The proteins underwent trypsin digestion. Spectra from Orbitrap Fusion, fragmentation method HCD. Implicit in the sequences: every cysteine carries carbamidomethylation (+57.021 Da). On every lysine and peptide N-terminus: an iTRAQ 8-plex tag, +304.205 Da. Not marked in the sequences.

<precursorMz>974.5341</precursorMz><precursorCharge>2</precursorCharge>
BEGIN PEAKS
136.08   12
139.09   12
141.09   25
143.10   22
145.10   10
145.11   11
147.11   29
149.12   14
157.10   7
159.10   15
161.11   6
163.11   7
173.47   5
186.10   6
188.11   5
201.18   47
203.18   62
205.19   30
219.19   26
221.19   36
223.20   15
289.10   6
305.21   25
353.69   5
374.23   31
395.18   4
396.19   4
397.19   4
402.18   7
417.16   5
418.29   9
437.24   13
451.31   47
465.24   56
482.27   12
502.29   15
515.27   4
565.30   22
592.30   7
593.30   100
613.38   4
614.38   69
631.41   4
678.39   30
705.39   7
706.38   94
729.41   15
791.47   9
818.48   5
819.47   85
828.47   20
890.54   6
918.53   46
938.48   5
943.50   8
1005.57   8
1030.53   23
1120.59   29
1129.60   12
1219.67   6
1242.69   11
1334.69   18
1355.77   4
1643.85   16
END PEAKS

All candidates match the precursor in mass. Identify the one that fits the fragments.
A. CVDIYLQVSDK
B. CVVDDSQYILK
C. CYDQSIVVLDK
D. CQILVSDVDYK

CQILVSDVDYK, listed as D. b and y ions matched to peaks: 2 for A, 2 for B, 2 for C and 19 for D.

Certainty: confident, 99%
Marked peaks: 136.08 -> imm(Y); 417.16 -> internal SDVD; 437.24 -> a1; 451.31 -> y1; 465.24 -> b1; 565.30 -> y7²⁺; 593.30 -> b2; 614.38 -> y2; 678.39 -> y9²⁺; 706.38 -> b3; 729.41 -> y3; 791.47 -> a4; 819.47 -> b4; 828.47 -> y4; 890.54 -> a5; 918.53 -> b5; 943.50 -> y5; 1005.57 -> b6; 1030.53 -> y6; 1120.59 -> b7; 1129.60 -> y7; 1242.69 -> y8; 1334.69 -> b9; 1355.77 -> y9